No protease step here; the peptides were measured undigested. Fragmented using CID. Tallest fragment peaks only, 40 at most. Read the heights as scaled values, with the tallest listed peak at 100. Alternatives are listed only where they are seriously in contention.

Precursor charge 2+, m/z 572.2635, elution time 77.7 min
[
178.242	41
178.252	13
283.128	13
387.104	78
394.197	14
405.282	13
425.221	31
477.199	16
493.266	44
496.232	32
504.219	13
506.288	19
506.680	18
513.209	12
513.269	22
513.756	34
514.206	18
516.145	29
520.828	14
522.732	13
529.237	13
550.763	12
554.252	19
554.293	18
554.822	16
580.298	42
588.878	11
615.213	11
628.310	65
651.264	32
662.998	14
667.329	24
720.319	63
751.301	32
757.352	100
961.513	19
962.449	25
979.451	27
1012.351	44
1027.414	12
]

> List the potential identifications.
- DFDVSSPLTY (0.99)

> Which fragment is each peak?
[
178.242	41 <?>
178.252	13 <?>
283.128	13 <y(2)>
387.104	78 <?>
394.197	14 <?>
405.282	13 <?>
425.221	31 <?>
477.199	16 <b(4)>
493.266	44 <y(4)>
496.232	32 <?>
504.219	13 <?>
506.288	19 <?>
506.680	18 <?>
513.209	12 <?>
513.269	22 <?>
513.756	34 <?>
514.206	18 <?>
516.145	29 <?>
520.828	14 <?>
522.732	13 <?>
529.237	13 <?>
550.763	12 <?>
554.252	19 <?>
554.293	18 <?>
554.822	16 <?>
580.298	42 <y(5)>
588.878	11 <?>
615.213	11 <?>
628.310	65 <?>
651.264	32 <b(6)>
662.998	14 <?>
667.329	24 <y(6)>
720.319	63 <?>
751.301	32 <?>
757.352	100 <?>
961.513	19 <?>
962.449	25 <b(9)>
979.451	27 <?>
1012.351	44 <?>
1027.414	12 <?>
]

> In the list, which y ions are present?
y2, y4, y5 and y6.

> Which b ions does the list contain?
b4, b6 and b9.